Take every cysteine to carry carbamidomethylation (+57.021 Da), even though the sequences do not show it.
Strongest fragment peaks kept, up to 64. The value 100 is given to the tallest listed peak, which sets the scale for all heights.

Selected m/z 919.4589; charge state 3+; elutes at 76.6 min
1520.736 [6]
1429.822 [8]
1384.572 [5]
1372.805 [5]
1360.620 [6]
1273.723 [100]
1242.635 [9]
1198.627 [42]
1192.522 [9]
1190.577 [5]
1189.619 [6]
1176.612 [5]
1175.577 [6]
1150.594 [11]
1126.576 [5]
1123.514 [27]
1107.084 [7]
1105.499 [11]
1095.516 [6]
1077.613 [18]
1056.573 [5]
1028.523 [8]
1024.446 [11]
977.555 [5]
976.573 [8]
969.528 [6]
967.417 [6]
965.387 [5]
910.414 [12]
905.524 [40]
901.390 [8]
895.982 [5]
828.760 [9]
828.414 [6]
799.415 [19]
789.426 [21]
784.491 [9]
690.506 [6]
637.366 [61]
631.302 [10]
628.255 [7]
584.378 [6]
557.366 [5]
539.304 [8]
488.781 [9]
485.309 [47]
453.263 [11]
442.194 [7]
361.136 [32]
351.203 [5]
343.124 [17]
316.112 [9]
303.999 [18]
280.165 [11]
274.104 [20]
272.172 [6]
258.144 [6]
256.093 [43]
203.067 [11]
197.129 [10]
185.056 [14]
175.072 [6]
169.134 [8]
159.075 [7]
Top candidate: DSASPSTSSFSCLGVPVTAPSHVPIQK
ID confidence: 90%
PTMs: only the fixed ones
Calculated monoisotopic mass: 2755.3487 Da
Bonds covered: 12 of 26
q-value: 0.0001
Precursor neutral mass: 2755.355 Da
Peak assignments: 159.075: int(SA) | 169.134: int(VP-CO) | 175.072: a2 | 185.056: b2-H2O | 197.129: int(VP) | 203.067: b2 | 256.093: b3-H2O | 258.144: y2-NH3 | 274.104: b3 | 343.124: b4-H2O | 361.136: b4 | 453.263: y8(2+) | 485.309: y4 | 488.781: y9(2+) | 539.304: y10(2+) | 584.378: y5 | 628.255: b7-H2O | 637.366: y12(2+) | 905.524: y8 | 967.417: b10 | 976.573: y9 | 1077.613: y10 | 1189.619: y23-H2O(2+) | 1198.627: y23(2+) | 1273.723: y12 | 1372.805: y13 | 1384.572: b14 | 1429.822: y14

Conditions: Source species: Bos taurus. Sample details: material: testes parenchyma. The proteins were cleaved with trypsin. Setup: Q Exactive, HCD.